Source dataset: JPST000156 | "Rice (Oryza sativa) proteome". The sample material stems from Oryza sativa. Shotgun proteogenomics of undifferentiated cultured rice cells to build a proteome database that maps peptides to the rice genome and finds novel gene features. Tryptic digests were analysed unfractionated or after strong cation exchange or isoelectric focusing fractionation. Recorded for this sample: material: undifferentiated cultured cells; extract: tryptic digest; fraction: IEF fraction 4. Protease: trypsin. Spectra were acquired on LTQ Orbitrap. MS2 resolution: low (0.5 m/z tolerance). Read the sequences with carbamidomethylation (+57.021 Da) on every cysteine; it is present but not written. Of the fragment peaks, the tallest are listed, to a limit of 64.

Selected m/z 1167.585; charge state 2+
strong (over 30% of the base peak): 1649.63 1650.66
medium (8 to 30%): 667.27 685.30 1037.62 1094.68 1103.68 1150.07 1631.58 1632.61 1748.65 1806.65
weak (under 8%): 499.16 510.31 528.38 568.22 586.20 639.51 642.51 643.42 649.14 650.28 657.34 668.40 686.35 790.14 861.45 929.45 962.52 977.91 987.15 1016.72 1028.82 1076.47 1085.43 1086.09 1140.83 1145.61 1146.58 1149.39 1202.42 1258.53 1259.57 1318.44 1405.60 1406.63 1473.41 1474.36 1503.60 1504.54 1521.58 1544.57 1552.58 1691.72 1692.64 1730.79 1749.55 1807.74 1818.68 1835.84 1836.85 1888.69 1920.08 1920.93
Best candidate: FITHSVPFSEINTAFDLMHK, confident, 99%
Mods: none
Monoisotopic mass: 2333.1514 Da
Bond coverage: 15 of 19
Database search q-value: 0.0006
Precursor neutral mass: 2333.155 Da
What each peak is: 528.38 -> y4 | 643.42 -> y5 | 861.45 -> y7 | 962.52 -> y8 | 1076.47 -> y9 | 1318.44 -> y11 | 1405.60 -> y12 | 1552.58 -> y13 | 1649.63 -> y14 | 1748.65 -> y15 | 1835.84 -> y16 | 1037.62 -> y18^2 | 499.16 -> b4 | 586.20 -> b5 | 685.30 -> b6 | 929.45 -> b8 | 1145.61 -> b10 | 1258.53 -> b11 | 1544.57 -> b14 | 1691.72 -> b15 | 1806.65 -> b16 | 1094.68 -> b19^2 | 1631.58 -> y14-H2O | 1730.79 -> y15-H2O | 977.91 -> y17-H2O^2 | 568.22 -> b5-H2O | 667.27 -> b6-H2O | 657.34 -> a6 | 668.40 -> b6-H2O 13C | 686.35 -> b6 13C | 1146.58 -> b10 13C | 1259.57 -> b11 13C | 1406.63 -> y12 13C | 1632.61 -> y14-H2O 13C | 1650.66 -> y14 13C | 1692.64 -> b15 13C | 1749.55 -> y15 13C | 1807.74 -> b16 13C | 1836.85 -> y16 13C